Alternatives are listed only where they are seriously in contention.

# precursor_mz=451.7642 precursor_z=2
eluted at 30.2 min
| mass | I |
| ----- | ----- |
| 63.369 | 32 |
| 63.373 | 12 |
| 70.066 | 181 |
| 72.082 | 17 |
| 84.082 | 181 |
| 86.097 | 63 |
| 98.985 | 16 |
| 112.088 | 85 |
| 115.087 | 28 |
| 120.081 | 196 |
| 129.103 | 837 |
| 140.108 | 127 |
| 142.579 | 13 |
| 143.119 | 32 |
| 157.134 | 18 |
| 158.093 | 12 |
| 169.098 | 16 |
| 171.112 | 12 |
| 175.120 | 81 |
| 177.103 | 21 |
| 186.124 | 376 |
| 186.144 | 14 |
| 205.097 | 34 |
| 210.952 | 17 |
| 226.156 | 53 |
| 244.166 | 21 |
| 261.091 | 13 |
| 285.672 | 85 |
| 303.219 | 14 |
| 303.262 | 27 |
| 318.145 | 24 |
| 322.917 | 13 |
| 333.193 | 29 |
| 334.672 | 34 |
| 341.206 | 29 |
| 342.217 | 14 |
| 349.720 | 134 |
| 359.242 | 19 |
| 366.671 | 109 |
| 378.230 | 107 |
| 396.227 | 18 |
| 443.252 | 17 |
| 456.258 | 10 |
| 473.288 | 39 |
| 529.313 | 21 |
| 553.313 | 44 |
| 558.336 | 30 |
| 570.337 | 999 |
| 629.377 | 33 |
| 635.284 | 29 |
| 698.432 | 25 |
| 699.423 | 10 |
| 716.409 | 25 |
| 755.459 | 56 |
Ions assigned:
70.07 imm P
84.08 imm K-NH3
112.09 imm R-NH3
120.08 imm F
158.09 y1-NH3
175.12 y1
177.10 a2
186.12 internal GK
205.10 b2
226.16 internal KP
285.67 y4++
333.19 b3
341.21 y5-NH3++
342.22 y2-NH3
349.72 y5++
359.24 y2
378.23 y6++
396.23 internal PNK(prop)
443.25 prec-NH3++
456.26 y3-NH3
473.29 y3
553.31 y4-NH3
570.34 y4
698.43 y5
755.46 y6
Ranked matches:
1) FGKPNK(prop)R (90%)
PTMs: propionylation on K6 | Calculated mass: 901.5134 Da | Precursor error: +0.5 ppm | Bonds covered: 6 of 6 | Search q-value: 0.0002

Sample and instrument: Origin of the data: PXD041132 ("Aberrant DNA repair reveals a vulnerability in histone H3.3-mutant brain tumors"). Sample organism: Homo sapiens. Sample details: strain: U2OS; material: cells (histone gel bands from total extract). The digestion used trypsin. For these measurements the instrument was Q Exactive HF and fragmentation was done by HCD.